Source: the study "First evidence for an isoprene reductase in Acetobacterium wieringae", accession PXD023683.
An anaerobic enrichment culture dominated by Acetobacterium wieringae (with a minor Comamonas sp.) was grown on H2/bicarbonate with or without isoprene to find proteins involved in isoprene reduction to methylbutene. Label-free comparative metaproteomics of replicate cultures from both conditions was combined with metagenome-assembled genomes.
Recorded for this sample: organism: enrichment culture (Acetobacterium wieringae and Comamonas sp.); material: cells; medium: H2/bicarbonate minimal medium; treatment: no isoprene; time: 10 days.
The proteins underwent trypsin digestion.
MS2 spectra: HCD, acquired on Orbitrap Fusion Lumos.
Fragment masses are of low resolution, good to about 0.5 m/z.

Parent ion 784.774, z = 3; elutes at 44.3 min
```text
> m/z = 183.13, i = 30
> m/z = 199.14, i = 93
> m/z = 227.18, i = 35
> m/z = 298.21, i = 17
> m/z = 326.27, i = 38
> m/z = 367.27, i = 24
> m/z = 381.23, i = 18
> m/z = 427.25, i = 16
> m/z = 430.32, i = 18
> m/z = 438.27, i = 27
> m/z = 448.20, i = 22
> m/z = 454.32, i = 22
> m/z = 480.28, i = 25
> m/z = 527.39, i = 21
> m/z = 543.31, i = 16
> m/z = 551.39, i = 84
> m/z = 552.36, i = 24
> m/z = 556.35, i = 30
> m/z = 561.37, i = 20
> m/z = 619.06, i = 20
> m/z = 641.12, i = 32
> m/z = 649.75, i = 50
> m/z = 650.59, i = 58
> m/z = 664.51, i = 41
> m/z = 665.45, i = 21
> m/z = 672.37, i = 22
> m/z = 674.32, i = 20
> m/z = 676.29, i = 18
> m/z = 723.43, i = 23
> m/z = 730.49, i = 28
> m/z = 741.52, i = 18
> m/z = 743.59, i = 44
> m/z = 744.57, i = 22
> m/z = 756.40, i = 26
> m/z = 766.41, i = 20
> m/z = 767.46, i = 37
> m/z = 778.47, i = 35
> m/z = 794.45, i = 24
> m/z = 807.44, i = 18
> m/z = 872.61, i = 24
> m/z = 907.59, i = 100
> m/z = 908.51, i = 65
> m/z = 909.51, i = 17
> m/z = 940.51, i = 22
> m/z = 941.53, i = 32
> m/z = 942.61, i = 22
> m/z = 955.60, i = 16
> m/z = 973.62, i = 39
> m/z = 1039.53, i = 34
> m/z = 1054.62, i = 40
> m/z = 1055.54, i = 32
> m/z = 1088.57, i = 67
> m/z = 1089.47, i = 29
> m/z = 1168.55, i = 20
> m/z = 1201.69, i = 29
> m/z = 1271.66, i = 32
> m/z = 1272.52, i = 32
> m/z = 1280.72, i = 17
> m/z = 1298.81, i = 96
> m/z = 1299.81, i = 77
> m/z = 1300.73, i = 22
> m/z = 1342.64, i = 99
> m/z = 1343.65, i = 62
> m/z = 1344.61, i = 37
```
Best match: LPAVVAINEFPLDTEAELALVK
Confidence: near certain
Mods: none
Calculated mass: 2351.2988 Da
Share of listed intensity explained: 50%
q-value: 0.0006
Stretches of unproven order: L1-V4, A19-K22
Ion assignments: 183.13 is a2, 381.23 is b4, 430.32 is y4, 454.32 is b9 2+, 480.28 is b5, 543.31 is y5, 551.39 is b6, 552.36 is b6 isotope, 649.75 is y12 2+, 664.51 is b7, 665.45 is b7 isotope, 672.37 is y6, 723.43 is y13 2+, 743.59 is y7, 744.57 is y7 isotope, 778.47 is b8, 872.61 is y8, 907.59 is b9, 908.51 is b9 isotope, 955.60 is y9-H2O, 973.62 is y9, 1054.62 is b10, 1055.54 is b10 isotope, 1088.57 is y10, 1089.47 is y10 isotope, 1201.69 is y11, 1298.81 is y12, 1299.81 is y12 isotope